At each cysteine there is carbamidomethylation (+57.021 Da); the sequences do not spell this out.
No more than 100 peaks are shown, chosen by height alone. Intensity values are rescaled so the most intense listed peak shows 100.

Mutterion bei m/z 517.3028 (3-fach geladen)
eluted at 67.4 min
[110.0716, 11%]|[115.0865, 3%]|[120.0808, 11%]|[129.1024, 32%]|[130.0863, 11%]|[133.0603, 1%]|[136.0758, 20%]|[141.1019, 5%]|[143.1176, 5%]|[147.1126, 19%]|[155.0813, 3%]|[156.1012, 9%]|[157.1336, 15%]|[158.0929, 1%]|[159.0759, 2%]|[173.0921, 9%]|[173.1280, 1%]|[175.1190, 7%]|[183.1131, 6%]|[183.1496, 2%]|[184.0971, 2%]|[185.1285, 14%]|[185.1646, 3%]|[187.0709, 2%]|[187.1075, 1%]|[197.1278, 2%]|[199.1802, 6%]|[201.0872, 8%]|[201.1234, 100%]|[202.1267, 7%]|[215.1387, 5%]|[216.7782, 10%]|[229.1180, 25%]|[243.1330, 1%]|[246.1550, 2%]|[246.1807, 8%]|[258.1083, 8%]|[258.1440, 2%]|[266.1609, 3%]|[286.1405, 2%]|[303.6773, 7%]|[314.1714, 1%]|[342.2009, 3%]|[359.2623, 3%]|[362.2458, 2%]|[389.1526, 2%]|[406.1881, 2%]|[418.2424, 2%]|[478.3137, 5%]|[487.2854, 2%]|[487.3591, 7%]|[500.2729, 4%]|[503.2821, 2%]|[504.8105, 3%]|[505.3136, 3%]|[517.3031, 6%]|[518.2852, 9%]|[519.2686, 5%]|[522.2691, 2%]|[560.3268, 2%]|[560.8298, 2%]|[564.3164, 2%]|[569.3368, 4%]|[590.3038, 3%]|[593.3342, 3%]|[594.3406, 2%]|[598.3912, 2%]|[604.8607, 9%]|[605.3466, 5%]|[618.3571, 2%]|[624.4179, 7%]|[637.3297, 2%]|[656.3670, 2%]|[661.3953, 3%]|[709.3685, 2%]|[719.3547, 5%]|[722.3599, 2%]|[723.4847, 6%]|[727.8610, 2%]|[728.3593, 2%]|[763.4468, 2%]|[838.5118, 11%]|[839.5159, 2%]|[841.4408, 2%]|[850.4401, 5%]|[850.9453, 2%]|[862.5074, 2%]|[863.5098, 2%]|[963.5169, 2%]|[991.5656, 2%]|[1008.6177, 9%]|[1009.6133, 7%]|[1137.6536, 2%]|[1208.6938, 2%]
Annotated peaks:
147.1126,y1
246.1807,y2
359.2623,y3
487.3591,y4
624.4179,y5
723.4847,y6
362.2458,y6++
838.5118,y7
1008.6177,y9
504.8105,y9++
1137.6536,y10
569.3368,y10++
1208.6938,y11
661.3953,y12++
229.1180,b2
342.2009,b3
129.1024,y1-H2O
130.0863,y1-NH3
560.3268,y10-H2O++
201.1234,a2
517.3031,p+++
157.1336,int(IA-CO)
159.0759,int(EG-CO)
173.0921,int(AE-CO)
185.1285,int(IA)
187.0709,int(EG)
201.0872,int(AE)
258.1083,int(AEG)
266.1609,int(HK)
286.1405,int(GLD)
314.1714,int(IAE)
478.3137,int(VHKL)
110.0716,immonium H
202.1267,a2 isotope
505.3136,y9++ isotope
560.8298,y10-H2O++ isotope
839.5159,y7 isotope
1009.6133,y9 isotope
ID: DIIAEGLDVHKLVK - 99%
PTMs: none
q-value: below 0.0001
Source protein: Oligopeptide transport ATP-binding protein OppF (oppF, P72479)
Position in protein: 111-124
Protein's organism: Streptococcus mutans
Precursor neutral mass: 1548.887 Da

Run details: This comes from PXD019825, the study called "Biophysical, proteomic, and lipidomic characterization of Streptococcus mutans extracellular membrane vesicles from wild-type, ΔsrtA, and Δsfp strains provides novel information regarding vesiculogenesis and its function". Sampled organism(s): Streptococcus mutans serotype C. Sample conditions: material: cytoplasmic membrane; medium: Terleckyj defined medium; genotype: wild type. Proteins were digested with trypsin. The instrument in this experiment was Q Exactive HF.